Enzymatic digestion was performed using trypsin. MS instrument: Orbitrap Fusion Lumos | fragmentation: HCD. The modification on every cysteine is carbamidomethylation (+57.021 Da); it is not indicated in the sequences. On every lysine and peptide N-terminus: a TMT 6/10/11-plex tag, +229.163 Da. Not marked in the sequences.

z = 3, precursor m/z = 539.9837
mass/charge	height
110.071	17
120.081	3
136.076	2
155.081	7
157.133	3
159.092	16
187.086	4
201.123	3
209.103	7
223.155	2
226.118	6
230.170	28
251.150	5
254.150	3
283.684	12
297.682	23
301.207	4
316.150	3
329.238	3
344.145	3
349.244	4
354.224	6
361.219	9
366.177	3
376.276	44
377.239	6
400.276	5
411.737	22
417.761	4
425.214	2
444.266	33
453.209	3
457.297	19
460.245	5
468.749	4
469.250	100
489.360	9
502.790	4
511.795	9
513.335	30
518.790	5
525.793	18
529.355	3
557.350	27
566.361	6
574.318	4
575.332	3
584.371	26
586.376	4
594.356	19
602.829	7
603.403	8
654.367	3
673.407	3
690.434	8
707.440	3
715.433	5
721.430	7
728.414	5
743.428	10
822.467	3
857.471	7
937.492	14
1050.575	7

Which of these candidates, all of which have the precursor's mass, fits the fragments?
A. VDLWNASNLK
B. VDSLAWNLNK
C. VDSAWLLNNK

Select A (VDLWNASNLK). The number of matched b and y ions is 9 for A, 4 for B and 3 for C.

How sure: 0.99
Fragment assignments: 376.28 (y1 +K), 489.36 (y2 +L), 603.40 (y3 +N), 690.43 (y4 +S), 329.24 (b1 +V), 444.27 (b2 +D), 557.35 (b3 +L), 743.43 (b4 +W), 857.47 (b5 +N), 586.38 (y3-NH3), 673.41 (y4-NH3), 529.36 (a3), 715.43 (a4), 159.09 (immonium W), 230.17 (tag ion)
Probable second peptide in the scan: AVGHLDDLPGALSALSDLHAHK, charge 5, m/z 539.90; its peaks: 400.28 (b2), 457.30 (b3), 513.34 (y2), 584.37 (y3), 594.36 (b4), 707.44 (b5), 721.43 (y4), 822.47 (b6), 937.49 (b7), 1050.58 (b8)